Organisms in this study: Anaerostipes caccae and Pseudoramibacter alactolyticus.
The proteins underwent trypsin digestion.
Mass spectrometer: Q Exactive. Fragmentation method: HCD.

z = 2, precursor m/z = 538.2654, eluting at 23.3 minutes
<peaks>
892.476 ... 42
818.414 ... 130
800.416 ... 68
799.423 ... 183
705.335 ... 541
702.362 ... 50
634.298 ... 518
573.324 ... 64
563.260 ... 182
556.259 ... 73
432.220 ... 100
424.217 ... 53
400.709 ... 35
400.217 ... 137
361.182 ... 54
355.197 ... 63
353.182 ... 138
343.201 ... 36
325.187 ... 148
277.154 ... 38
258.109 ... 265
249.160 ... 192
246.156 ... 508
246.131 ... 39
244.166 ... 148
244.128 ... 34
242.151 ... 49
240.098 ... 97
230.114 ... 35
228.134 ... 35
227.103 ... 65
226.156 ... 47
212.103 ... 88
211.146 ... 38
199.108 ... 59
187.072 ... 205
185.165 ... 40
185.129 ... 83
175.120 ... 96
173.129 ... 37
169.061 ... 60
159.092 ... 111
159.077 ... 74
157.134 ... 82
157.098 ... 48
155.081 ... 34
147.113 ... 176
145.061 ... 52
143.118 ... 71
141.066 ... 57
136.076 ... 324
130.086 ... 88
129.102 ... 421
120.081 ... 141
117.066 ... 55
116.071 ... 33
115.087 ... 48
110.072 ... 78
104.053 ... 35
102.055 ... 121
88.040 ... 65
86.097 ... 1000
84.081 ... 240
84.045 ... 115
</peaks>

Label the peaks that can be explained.
84.045 [imm. E-H2O]; 86.097 [imm. L/I]; 88.040 [imm. D]; 102.055 [a1]; 104.053 [imm. M]; 157.134 [int AL-CO]; 159.077 [a2]; 169.061 [b2-H2O]; 175.120 [y1]; 185.129 [int AL]; 187.072 [b2]; 230.114 [a3]; 240.098 [b3-H2O]; 242.151 [int GAL]; 246.156 [y2]; 258.109 [b3]; 353.182 [b4-H2O]; 361.182 [y3]; 400.709 [y8-H2O 2+]; 424.217 [b5-H2O]; 432.220 [y4]; 563.260 [y5]; 634.298 [y6]; 705.335 [y7]; 800.416 [y8-H2O]; 818.414 [y8]

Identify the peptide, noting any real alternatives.
EGALAAMADAR
Reliability: confident, 99%

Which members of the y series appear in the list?
y1, y2, y3, y4, y5, y6, y7 and y8.

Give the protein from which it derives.
Kinase, PfkB family (ANACAC_00494, B0MAB9, Anaerostipes caccae), residues 303 to 313.

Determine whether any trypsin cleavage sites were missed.
Zero.